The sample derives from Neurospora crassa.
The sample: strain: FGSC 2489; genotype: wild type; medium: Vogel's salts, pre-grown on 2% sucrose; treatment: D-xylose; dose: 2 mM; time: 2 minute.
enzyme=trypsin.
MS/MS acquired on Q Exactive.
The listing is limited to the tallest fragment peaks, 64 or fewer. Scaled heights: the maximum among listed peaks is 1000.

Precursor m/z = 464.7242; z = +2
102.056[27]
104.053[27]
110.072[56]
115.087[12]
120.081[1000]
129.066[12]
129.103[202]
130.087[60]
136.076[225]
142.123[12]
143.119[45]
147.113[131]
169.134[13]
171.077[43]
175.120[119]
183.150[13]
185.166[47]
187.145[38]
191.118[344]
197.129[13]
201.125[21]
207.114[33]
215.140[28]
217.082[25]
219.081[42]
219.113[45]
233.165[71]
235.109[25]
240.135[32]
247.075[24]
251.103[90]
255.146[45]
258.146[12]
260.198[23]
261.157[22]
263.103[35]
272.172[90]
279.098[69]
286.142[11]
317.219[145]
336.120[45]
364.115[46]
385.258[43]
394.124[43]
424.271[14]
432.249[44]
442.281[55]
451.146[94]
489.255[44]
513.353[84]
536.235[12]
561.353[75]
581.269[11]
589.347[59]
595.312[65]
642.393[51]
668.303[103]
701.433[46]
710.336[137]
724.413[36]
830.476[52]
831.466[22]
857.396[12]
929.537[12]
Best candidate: AFDYDGIK
Reliability: very strong, 99%
Also possible: -
Mods: none; Precursor mass error: +0.1 ppm; Bonds covered: 7 of 7; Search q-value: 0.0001; Source protein: Large ribosomal subunit protein uL10m (mrpl11, Q7RZ62); Position in protein: 273-280; Organism: Neurospora crassa; Order taken from the database: none
Peaks accounted for: F immonium = 120.081 | y_1-H2O = 129.103 | y_1-NH3 = 130.087 | Y immonium = 136.076 | y_1 = 147.113 | a_2 = 191.118 | b_2 = 219.113 | int FD-CO = 235.109 | int DY-CO = 251.103 | y_2 = 260.198 | int FD = 263.103 | int DY = 279.098 | int DGI = 286.142 | y_3 = 317.219 | int YDG = 336.120 | int DYD = 394.124 | y_4 = 432.249 | int DYDG = 451.146 | y_5 = 595.312 | y_6 = 710.336 | y_7 = 857.396